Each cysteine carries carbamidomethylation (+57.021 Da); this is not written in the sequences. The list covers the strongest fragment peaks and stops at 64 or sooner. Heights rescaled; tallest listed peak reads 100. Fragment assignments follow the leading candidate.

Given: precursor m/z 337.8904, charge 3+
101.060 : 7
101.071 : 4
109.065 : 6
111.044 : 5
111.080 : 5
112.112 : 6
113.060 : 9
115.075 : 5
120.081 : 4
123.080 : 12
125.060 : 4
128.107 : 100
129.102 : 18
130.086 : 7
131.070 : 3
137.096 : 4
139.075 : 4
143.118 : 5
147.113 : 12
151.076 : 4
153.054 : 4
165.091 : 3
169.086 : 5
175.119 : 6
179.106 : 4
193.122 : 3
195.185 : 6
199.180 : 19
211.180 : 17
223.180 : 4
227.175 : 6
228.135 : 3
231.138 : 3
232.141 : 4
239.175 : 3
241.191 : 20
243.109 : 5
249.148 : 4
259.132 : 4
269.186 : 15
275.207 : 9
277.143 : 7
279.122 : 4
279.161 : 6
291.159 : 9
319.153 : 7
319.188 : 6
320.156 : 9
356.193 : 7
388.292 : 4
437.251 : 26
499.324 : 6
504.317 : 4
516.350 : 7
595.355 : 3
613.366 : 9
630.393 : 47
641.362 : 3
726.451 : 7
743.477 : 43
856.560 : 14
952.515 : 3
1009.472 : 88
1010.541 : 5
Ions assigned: 128.11 [a1], 630.39 [y5], 743.48 [y6], 241.19 [a2], 199.18 [int(LL-CO)], 129.10 [y1-H2O], 269.19 [b2], 856.56 [y7], 147.11 [y1], 613.37 [y5-NH3], 275.21 [y2], 516.35 [y4], 130.09 [y1-NH3], 356.19 [int(LNQ)], 726.45 [y6-NH3], 499.32 [y4-NH3], 227.18 [int(LL)], 243.11 [int(NQ)], 101.07 [immonium Q], 388.29 [y3], 228.14 [int(LN)]
Ranked matches:
#1 [Acetyl]-LLLNQLKK | 70%
Neutral mass: 1010.649 Da

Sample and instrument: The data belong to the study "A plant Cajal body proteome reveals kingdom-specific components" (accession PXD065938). Source organism: Nicotiana benthamiana. Sample details: material: leaf nuclear fractions and isolated Cajal bodies; extract: fluorescence-activated sorted nuclei and particles, crosslink reversed; method: label-free, Orbitrap Exploris 480, top20 HCD; pooled peak list. Protease used: trypsin. Multiply charged fragments may be listed at their singly charged m/z, since the data were charge-deconvoluted.